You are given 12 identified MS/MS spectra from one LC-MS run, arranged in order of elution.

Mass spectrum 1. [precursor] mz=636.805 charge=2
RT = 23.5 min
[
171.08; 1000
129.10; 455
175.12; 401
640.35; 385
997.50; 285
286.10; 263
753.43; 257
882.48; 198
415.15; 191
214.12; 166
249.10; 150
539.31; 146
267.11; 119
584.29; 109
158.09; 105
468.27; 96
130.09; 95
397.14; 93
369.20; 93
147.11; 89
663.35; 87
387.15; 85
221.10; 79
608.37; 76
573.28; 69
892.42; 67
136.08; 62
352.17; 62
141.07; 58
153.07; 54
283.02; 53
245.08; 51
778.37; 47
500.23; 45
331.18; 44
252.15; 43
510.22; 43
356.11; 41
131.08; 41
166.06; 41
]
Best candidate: EHLNDSGSGSLR selected as M+1
Chance of being right: 90%
Share of listed intensity explained: 17%
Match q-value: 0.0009
Organism: Treponema denticola
Peak assignments:
175.12	y1
249.10	b2-H2O
267.11	b2
158.09	y1-NH3
663.35	y7
892.42	y9
778.37	y8

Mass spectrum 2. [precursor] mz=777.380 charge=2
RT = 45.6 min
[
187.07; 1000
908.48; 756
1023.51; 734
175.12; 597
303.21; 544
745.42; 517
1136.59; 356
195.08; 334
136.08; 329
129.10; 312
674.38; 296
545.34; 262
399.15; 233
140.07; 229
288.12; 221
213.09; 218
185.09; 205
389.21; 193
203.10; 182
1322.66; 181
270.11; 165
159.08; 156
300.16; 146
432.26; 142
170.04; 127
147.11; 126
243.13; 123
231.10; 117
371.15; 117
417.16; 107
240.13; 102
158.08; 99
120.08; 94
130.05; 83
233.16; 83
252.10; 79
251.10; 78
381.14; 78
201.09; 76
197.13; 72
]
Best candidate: ETGELDYAEIEKR selected as M+1
Chance of being right: 99%
Share of listed intensity explained: 76%
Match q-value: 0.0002
Organism: Treponema denticola
Peak assignments:
187.07	internal GE
908.48	y7
1023.51	y8
175.12	y1
303.21	y2
745.42	y6
1136.59	y9
136.08	immonium Y
674.38	y5
545.34	y4
399.15	b4-H2O
288.12	b3
213.09	b2-H2O
203.10	a2
1322.66	y11
270.11	b3-H2O
159.08	internal TG
300.16	internal GEL
432.26	y3
243.13	internal EL
231.10	b2
417.16	b4
201.09	internal AE

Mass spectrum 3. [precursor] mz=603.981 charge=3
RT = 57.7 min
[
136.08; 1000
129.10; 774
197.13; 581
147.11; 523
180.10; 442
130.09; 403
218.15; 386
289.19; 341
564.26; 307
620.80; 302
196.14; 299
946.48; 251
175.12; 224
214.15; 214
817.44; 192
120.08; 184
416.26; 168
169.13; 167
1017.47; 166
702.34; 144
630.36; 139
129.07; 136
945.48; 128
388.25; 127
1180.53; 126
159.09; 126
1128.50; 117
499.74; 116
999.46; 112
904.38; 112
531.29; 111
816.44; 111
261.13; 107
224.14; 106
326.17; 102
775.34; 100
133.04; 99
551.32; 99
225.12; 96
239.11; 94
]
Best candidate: QLTC[+57.0215]LREDELYVAAK selected as M+1
Chance of being right: 90%
Share of listed intensity explained: 58%
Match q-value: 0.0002
Organism: Treponema denticola
Peak assignments:
136.08	immonium Y
129.10	y1-H2O
147.11	y1
130.09	y1-NH3
218.15	y2
289.19	y3
564.26	b9-H2O++
620.80	b10-H2O++
214.15	a2
702.34	b11-H2O++
388.25	y4
1128.50	b9-NH3
499.74	b8-H2O++
999.46	b8-NH3
224.14	b2-H2O
326.17	b3-NH3
133.04	immonium C(cam)
551.32	y5
225.12	b2-NH3

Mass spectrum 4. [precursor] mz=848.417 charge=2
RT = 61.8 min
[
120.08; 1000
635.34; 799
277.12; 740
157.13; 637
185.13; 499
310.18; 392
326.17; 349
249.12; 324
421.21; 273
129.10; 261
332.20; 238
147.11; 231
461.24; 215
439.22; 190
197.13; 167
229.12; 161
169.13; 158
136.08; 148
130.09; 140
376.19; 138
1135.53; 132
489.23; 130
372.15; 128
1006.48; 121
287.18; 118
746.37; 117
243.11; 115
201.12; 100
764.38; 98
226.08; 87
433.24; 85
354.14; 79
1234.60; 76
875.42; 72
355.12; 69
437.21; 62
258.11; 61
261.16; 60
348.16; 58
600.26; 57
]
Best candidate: AIFEVENQEPVEYK selected as M+1
Chance of being right: 99%
Share of listed intensity explained: 95%
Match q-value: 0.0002
Organism: Treponema denticola
Peak assignments:
120.08	immonium F
635.34	y5
277.12	internal FE
157.13	a2
185.13	b2
310.18	y2
326.17	internal EPV
249.12	internal FE-CO
421.21	y3-H2O
129.10	y1-H2O
332.20	b3
147.11	y1
461.24	b4
439.22	y3
197.13	internal PV
229.12	internal EV
169.13	internal PV-CO
136.08	immonium Y
130.09	y1-NH3
376.19	internal FEV
1135.53	y9
489.23	internal PVEY
372.15	internal ENQ
1006.48	y8
746.37	y6-H2O
243.11	internal NQ
201.12	internal EV-CO
764.38	y6
433.24	a4
354.14	internal ENQ-H2O
1234.60	y10
875.42	y7-NH3
258.11	internal QE
261.16	internal IF

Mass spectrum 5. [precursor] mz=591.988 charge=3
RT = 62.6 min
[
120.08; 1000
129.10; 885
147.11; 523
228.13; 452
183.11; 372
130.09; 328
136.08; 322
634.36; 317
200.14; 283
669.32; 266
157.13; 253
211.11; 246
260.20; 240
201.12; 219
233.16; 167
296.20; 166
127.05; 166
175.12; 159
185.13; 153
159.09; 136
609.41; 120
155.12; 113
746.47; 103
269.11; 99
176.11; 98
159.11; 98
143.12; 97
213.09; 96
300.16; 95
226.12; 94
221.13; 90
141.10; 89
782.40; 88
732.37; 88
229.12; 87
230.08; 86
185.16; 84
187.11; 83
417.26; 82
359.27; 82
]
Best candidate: LNLADNEAWHHIVIK selected as M+1
Chance of being right: 90%
Share of listed intensity explained: 41%
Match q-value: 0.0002
Organism: Treponema denticola
Peak assignments:
129.10	y1-H2O
147.11	y1
228.13	b2
130.09	y1-NH3
200.14	a2
211.11	b2-NH3
260.20	y2
159.09	immonium W
609.41	y5
746.47	y6
300.16	internal LAD
359.27	y3

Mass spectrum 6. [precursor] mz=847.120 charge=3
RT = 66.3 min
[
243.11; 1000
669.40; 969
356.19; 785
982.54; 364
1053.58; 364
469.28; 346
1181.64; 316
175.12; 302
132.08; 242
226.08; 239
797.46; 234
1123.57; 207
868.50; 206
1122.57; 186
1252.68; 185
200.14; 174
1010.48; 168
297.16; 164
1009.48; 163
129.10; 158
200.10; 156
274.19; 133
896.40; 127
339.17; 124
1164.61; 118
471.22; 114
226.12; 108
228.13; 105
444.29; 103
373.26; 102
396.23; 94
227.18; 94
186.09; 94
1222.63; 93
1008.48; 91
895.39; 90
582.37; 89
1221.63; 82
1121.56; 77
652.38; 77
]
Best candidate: NQILIQSGTAM[+15.9949]LAQANAQPQAVVR selected as M+1
Chance of being right: 99%
Share of listed intensity explained: 74%
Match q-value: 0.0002
Organism: Treponema denticola
Peak assignments:
243.11	b2
669.40	y6
356.19	b3
982.54	y9
1053.58	y10
469.28	b4
1181.64	y11
175.12	y1
226.08	b2-NH3
868.50	y8
1252.68	y12
297.16	internal AQP
200.10	internal AQ
274.19	y2
339.17	b3-NH3
1164.61	y11-NH3
226.12	internal QP
444.29	y4
373.26	y3
396.23	internal PQAV
227.18	internal IL
186.09	internal AN
582.37	b5
652.38	y6-NH3

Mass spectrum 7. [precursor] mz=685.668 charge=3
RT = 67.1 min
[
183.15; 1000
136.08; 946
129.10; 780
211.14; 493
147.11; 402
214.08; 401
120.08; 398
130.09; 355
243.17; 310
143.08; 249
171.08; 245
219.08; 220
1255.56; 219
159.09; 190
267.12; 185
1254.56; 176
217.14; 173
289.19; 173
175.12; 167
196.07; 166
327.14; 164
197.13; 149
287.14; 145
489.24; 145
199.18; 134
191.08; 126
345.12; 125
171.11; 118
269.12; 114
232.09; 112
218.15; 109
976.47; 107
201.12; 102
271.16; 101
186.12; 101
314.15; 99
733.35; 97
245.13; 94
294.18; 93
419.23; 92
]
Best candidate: GSSMIIPIYDYQC[+57.0215]HVAAK selected as M+2
Chance of being right: 90%
Share of listed intensity explained: 43%
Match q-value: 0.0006
Organism: Treponema denticola
Peak assignments:
136.08	immonium Y
129.10	y1-H2O
147.11	y1
214.08	b3-H2O
130.09	y1-NH3
1255.56	y10 isotope
1254.56	y10
289.19	y3
489.24	internal PIYD
345.12	b4-H2O
232.09	b3
218.15	y2
976.47	y8
201.12	y2-NH3

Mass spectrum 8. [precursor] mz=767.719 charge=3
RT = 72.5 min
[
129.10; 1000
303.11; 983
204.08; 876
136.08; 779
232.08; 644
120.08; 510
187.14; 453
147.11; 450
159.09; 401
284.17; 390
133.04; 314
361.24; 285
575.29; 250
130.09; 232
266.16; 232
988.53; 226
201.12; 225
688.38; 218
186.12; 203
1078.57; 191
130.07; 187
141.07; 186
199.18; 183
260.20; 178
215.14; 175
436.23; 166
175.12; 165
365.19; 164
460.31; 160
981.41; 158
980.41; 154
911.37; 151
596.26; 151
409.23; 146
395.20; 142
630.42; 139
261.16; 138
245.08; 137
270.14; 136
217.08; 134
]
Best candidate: VQHAC[+57.0215]WESVTINDEGLVTLK selected as M+2
Chance of being right: 99%
Share of listed intensity explained: 36%
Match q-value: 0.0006
Organism: Treponema denticola
Peak assignments:
129.10	y1-H2O
147.11	y1
159.09	immonium W
133.04	immonium C(cam)
361.24	y3
130.09	y1-NH3
988.53	y9
260.20	y2
436.23	b4
365.19	b3
460.31	y4
981.41	b8-H2O isotope
980.41	b8-H2O
911.37	b7
596.26	b5
630.42	y6

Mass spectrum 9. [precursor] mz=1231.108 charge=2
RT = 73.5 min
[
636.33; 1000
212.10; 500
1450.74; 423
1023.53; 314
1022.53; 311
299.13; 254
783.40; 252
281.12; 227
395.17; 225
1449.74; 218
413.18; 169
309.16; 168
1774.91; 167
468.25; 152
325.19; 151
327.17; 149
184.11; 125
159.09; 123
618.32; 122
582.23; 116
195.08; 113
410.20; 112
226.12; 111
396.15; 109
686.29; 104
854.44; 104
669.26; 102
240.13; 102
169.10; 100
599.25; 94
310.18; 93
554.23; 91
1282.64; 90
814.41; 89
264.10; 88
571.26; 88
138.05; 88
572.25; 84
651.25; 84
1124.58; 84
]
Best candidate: NPSNWSPNLPAGTTPAAFPAGTYK selected as M+2
Chance of being right: 85%
Other contenders: NPSNWSPN[+0.9840]LPAGTTPAAFPAGTYK selected as M+1 (10%)
Share of listed intensity explained: 84%
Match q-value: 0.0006
Organism: Treponema denticola
Peak assignments for the first candidate:
636.33	y6
212.10	b2
1450.74	y15 isotope
1023.53	y10 isotope
1022.53	y10
299.13	b3
783.40	y7
281.12	b3-H2O
395.17	b4-H2O
1449.74	y15
413.18	b4
468.25	y4
325.19	internal PNL
327.17	internal PAGT
184.11	a2
159.09	immonium W
618.32	y6-H2O
582.23	b5-NH3
195.08	b2-NH3
226.12	internal PAG
396.15	b4-NH3
686.29	b6
854.44	y8
669.26	b6-NH3
240.13	internal PAA
169.10	internal PA
599.25	b5
310.18	y2
571.26	a5

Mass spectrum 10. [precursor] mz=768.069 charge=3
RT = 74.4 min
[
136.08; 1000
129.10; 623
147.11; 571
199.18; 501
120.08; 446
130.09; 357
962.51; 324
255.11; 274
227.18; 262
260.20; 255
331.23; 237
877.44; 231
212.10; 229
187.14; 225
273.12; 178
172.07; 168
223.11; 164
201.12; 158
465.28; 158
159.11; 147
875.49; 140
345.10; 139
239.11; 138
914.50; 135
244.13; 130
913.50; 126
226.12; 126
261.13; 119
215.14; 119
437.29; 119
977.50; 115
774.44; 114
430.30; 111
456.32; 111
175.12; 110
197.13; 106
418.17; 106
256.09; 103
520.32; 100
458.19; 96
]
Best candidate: NGTYVDKVIYSVSTDQTVALK selected as M+1
Chance of being right: 99%
Share of listed intensity explained: 57%
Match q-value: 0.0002
Organism: Treponema denticola
Peak assignments:
136.08	immonium Y
129.10	y1-H2O
147.11	y1
130.09	y1-NH3
962.51	y9
255.11	b3-H2O
260.20	y2
331.23	y3
877.44	b8
273.12	b3
172.07	b2
201.12	internal TV
875.49	y8
244.13	internal DK
774.44	y7
430.30	y4
418.17	b4-H2O
256.09	b3-NH3

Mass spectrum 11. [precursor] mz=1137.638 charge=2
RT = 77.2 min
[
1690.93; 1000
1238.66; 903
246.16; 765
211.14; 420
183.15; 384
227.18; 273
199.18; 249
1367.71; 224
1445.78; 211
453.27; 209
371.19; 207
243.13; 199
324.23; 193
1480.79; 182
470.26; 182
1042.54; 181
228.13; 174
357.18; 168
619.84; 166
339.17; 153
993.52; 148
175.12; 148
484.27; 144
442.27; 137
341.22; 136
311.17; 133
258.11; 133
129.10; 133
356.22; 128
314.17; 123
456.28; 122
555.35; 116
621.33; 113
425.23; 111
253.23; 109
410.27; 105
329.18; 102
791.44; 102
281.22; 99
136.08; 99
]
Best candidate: LLEAGVPIIEPVGGHAVFLDAR selected as M+1
Chance of being right: 99%
Share of listed intensity explained: 79%
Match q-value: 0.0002
Organism: Treponema denticola
Peak assignments:
1690.93	y16
1238.66	y12
246.16	y2
211.14	internal PI
183.15	internal PI-CO
227.18	b2
199.18	a2
1367.71	y13
453.27	internal PIIE
371.19	internal LEAG
243.13	internal LE
324.23	internal PII
1480.79	y14
1042.54	y10
228.13	internal AGV
357.18	internal EAGV
619.84	y12++
175.12	y1
484.27	b5
311.17	internal PVGG
258.11	internal EAG
356.22	b3
314.17	internal LEA
456.28	a5
621.33	y5
791.44	y7

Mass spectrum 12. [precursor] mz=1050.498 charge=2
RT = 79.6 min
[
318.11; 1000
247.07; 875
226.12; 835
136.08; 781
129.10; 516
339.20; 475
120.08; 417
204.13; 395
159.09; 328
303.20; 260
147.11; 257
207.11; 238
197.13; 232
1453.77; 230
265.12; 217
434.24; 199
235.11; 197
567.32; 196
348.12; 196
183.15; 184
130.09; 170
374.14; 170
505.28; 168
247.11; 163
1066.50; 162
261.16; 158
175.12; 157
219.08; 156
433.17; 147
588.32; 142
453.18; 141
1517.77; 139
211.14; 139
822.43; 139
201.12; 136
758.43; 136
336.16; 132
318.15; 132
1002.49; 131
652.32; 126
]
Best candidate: MDAYTPQLLDEGLM[+15.9949]AMVGK selected as M+1
Chance of being right: 99%
Share of listed intensity explained: 78%
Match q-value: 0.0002
Organism: Treponema denticola
Peak assignments:
318.11	b3
247.07	b2
226.12	internal PQ
136.08	immonium Y
129.10	y1-H2O
339.20	internal PQL
204.13	y2
303.20	y3
147.11	y1
207.11	internal AY-CO
1453.77	y14-CH4SO
265.12	internal YT
434.24	y4
235.11	internal AY
567.32	internal PQLLD
130.09	y1-NH3
505.28	y5
247.11	internal YT-H2O
1066.50	y10
219.08	a2
588.32	y6-CH4SO
1517.77	y14
822.43	y8
758.43	y8-CH4SO
336.16	internal AYT
318.15	internal GLM[+15.9949]
1002.49	y10-CH4SO
652.32	y6

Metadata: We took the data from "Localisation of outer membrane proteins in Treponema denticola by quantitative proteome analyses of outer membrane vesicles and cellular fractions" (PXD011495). The origin of the sample is Treponema denticola ATCC 35405. SDS-PAGE for 6 min, in-gel trypsin digestion, Orbitrap (Q Exactive) LC-MS/MS, label-free quantification with MaxQuant. Proteolysis was carried out with trypsin. The peptides were measured on Q Exactive.